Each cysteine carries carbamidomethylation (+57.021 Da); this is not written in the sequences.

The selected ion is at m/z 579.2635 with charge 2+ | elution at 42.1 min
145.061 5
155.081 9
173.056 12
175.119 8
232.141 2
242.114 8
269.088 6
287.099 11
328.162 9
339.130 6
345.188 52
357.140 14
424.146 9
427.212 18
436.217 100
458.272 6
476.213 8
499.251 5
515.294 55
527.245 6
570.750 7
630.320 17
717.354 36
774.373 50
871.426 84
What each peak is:
- 436.22: y9++
- 871.43: y9+
- 515.29: y5+
- 345.19: y3+
- 774.37: y8+
- 717.35: y7+
- 427.21: y9-H2O++
- 630.32: y6+
- 357.14: internal PGSD
- 173.06: b2+
- 287.10: b3+
- 328.16: y3-NH3+
- 155.08: internal PG
- 424.15: b5-NH3+
- 242.11: internal PGS
- 175.12: y1+
- 570.75: parent-NH3++
- 269.09: b3-H2O+
- 458.27: y4+
- 527.25: internal PGSDGL
- 145.06: a2+
- 232.14: y2+
Call: DGNPGSDGLP[+15.9949]GR
Match probability: 90%
Modifications: oxidation on P10 | Chemical formula: C45H72N16O20 | Calculated monoisotopic mass: 1156.5109 Da | Share of listed intensity explained: 97% | Cleavages seen: 10 of 11 | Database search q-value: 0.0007 | Precursor neutral mass: 1156.512 Da

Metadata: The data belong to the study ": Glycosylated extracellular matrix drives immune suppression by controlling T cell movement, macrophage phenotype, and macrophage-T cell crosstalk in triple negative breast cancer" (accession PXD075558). The sample originates from Homo sapiens. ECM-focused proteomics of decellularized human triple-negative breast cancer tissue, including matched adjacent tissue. Digestion of the proteins employed trypsin. Recorded on Q Exactive.